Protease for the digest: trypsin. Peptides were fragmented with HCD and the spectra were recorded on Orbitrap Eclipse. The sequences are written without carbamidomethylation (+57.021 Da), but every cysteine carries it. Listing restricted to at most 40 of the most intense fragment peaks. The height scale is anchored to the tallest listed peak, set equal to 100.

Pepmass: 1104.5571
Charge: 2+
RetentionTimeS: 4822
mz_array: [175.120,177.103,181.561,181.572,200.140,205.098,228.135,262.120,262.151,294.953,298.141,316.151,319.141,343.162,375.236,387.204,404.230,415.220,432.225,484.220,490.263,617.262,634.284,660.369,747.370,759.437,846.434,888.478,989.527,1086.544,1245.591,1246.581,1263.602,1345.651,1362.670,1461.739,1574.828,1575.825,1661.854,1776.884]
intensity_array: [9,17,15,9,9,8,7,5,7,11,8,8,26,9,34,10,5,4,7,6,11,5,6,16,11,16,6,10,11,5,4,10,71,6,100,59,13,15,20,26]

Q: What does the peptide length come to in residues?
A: Residues: 19.

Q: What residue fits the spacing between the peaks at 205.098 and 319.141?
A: That is a gap of 114.043, so it matches asparagine (N) (residue mass 114.043).

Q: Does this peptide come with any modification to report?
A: Yes, acetylation on K15.

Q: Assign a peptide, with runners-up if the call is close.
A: GFNIDSLVVCNTEVK(+42.01)DLSR
P(correct): 0.99

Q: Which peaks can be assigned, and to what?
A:
1362.670: y11
1263.602: y10
1461.739: y12
375.236: y3
1776.884: y15
319.141: b3
1661.854: y14
177.103: a2
660.369: y5
759.437: y6
1575.825: y13 iso1
1574.828: y13
490.263: y4
747.370: b7
989.527: y8
888.478: y7
1246.581: y10-NH3
200.140: NI-CO internal
343.162: NID internal
175.120: y1
205.098: b2
298.141: IDS-H2O internal
316.151: IDS internal
432.225: b4
228.135: NI internal
262.151: y2
1345.651: y11-NH3
846.434: b8
634.284: b6
404.230: a4
262.120: FN internal
1086.544: y9-NH3
617.262: b6-NH3
1245.591: y10-H2O
415.220: DSLV internal

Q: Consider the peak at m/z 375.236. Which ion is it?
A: m/z 375.236, ion y3, the last 3 residues (LSR), charge 1+.

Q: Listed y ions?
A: y1, y2, y3, y4, y5, y6, y7, y8, y10, y11, y12, y13, y14 and y15.

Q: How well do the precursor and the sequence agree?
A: With a calculated m/z of 1104.5519, the error comes to +4.7 ppm.